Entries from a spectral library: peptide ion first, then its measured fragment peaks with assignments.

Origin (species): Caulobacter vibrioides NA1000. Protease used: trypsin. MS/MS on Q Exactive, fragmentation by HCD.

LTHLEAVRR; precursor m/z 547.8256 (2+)
(81.034 | 80);
(84.045 | 63) (immonium E-18);
(84.081 | 145);
(86.097 | 190) (immonium L/I);
(88.040 | 19);
(92.167 | 24);
(97.029 | 153);
(110.071 | 222) (immonium H);
(111.117 | 183);
(112.051 | 999);
(112.059 | 32);
(112.087 | 51) (immonium R-17);
(115.086 | 23);
(120.081 | 58);
(129.066 | 63);
(129.102 | 222);
(130.086 | 59);
(136.062 | 549);
(136.075 | 31);
(141.066 | 19);
(147.112 | 87);
(152.034 | 20);
(152.056 | 453);
(169.061 | 106);
(175.119 | 216) (y_1);
(186.087 | 230);
(187.144 | 19) (a_2);
(199.168 | 22);
(209.103 | 19);
(216.087 | 24);
(232.082 | 20);
(234.124 | 30);
(235.061 | 22);
(235.118 | 82);
(246.124 | 23);
(248.159 | 30);
(262.049 | 26);
(306.047 | 32);
(312.049 | 72);
(330.059 | 83);
(334.138 | 62);
(334.182 | 42) (b_3-18);
(341.141 | 21);
(348.070 | 27);
(352.197 | 28) (b_3);
(418.220 | 19);
(420.987 | 82);
(432.247 | 32) (y_7-17(2+));
(440.756 | 127) (y_7(2+));
(482.270 | 86) (y_8-18(2+));
(491.280 | 83) (y_8(2+));
(501.320 | 19) (y_4);
(508.282 | 20);
(525.814 | 22);
(538.819 | 59) (precursor-18(2+));
(539.316 | 110) (precursor-17(2+));
(594.323 | 20) (b_5);
(667.273 | 52);
(726.423 | 23) (y_6-17);
(835.441 | 26);
(920.522 | 50) (b_8);
(937.509 | 26);
(1008.819 | 62);
(1009.047 | 23)
How sure: 98%

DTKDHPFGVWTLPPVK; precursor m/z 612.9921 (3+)
(129.102 | 430) (y_1-18);
(130.065 | 231);
(130.086 | 81) (y_1-17);
(136.062 | 463);
(136.076 | 377);
(143.118 | 70);
(147.113 | 357) (y_1);
(152.056 | 436);
(157.134 | 76);
(159.091 | 301) (immonium W);
(175.119 | 242);
(183.149 | 61);
(185.129 | 78);
(187.144 | 103);
(189.086 | 64) (a_2);
(201.123 | 114);
(207.112 | 255);
(211.146 | 67);
(217.080 | 79) (b_2);
(239.094 | 253);
(266.184 | 68);
(292.128 | 76);
(294.179 | 63) (int PPV);
(299.061 | 111);
(300.060 | 85);
(312.048 | 90);
(312.190 | 108) (int TLP);
(355.069 | 727);
(357.067 | 858);
(359.838 | 70);
(374.080 | 67);
(399.252 | 86);
(407.197 | 289);
(415.727 | 83);
(440.286 | 999) (y_4);
(449.706 | 85) (b_8(2+));
(485.241 | 103);
(486.636 | 77);
(507.606 | 65);
(551.249 | 67);
(553.368 | 133) (y_5);
(555.302 | 67);
(563.285 | 93);
(569.266 | 105) (a_5);
(597.264 | 370) (b_5);
(600.289 | 71);
(651.357 | 83);
(654.417 | 324) (y_6);
(658.279 | 82);
(707.347 | 131);
(722.363 | 98);
(734.385 | 93);
(743.072 | 105);
(746.907 | 74) (y_13(2+));
(751.382 | 80);
(786.391 | 116);
(787.389 | 203) (b_14-18(2+));
(827.467 | 87);
(832.443 | 130);
(840.492 | 318) (y_7);
(988.543 | 283);
(996.607 | 101) (y_9);
(1013.594 | 356);
(1013.811 | 192)
How sure: 99%